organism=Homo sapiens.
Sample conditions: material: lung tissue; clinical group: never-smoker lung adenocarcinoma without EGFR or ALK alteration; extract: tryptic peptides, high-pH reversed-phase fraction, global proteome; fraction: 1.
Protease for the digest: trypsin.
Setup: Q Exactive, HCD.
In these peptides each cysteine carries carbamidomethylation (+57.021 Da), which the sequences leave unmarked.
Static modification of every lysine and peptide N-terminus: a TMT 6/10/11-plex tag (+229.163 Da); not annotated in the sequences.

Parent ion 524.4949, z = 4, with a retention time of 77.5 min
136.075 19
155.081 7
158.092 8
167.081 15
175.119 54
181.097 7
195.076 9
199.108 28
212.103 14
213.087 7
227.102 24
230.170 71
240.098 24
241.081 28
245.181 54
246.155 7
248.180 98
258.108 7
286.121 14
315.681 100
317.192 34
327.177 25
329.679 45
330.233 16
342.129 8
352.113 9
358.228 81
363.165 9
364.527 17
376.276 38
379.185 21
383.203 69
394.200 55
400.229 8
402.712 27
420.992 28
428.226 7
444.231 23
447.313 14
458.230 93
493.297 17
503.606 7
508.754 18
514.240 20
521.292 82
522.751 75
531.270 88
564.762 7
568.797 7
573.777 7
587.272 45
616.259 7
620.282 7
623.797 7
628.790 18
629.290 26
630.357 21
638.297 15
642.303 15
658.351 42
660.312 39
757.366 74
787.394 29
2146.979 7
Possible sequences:
- QYHEQEETPEM(ox)MAAR (confidence 55%)
- QYHEQEETPEMM(ox)AAR (confidence 35%)
Localization is not certain.
Organism: Homo sapiens
Neutral mass: 2093.950 Da
Fragment annotation, assuming the first: 136.075 immonium Y | 158.092 y1-NH3+ | 175.119 y1+ | 181.097 internal TP-H2O | 199.108 internal TP | 227.102 internal PE | 230.170 intact tag | 240.098 internal EQ-H2O | 246.155 y2+ | 258.108 internal EQ | 317.192 y3+ | 329.679 b3++ | 330.233 a1+ | 358.228 b1+ | 394.200 b4++ | 458.230 b5++ | 493.297 a2+ | 514.240 b6-NH3++ | 521.292 b2+ | 522.751 b6++ | 531.270 y5-CH4SO+ | 587.272 b7++ | 628.790 b8-H2O++ | 629.290 b8-H2O++ iso1 | 630.357 a3+ | 658.351 b3+ | 660.312 y6-CH4SO+ | 757.366 y7-CH4SO+ | 787.394 b4+